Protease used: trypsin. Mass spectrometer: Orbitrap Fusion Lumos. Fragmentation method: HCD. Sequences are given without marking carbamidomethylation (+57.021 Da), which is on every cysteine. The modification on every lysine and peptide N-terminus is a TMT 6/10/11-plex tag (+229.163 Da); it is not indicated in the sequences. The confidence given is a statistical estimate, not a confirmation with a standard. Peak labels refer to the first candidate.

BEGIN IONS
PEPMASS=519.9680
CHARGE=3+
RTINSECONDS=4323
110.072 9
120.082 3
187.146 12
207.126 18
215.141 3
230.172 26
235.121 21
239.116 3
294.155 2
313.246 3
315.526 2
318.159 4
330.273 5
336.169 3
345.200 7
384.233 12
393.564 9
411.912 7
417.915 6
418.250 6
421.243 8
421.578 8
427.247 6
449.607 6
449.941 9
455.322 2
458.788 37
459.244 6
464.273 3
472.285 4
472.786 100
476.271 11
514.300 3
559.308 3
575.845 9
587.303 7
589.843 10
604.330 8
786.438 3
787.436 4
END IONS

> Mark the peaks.
b1 345.200 | b2 459.244 | b3 587.303 | b4 2+ 472.786 | b6 2+ 589.843 | b4-NH3 2+ 464.273 | a3 559.308 | internal-PHT-H2O 318.159 | internal-PHT 336.169 | immonium H 110.072 | immonium F 120.082 | tag ion 230.172

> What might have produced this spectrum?
DNQKPHTLF
Match confidence: fairly confident, 95%

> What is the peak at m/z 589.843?
The ion b6 2+ gives the peak at m/z 589.843; it corresponds to the first 6 residues (DNQKPH), charge 2+.

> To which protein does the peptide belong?
Carbonic anhydrase (Dhaf_2660, B8FW74), residues 30 to 38.

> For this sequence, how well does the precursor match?
Calc. m/z 519.9645, error +6.7 ppm.

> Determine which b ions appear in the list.
b1, b2, b3, b4 and b6.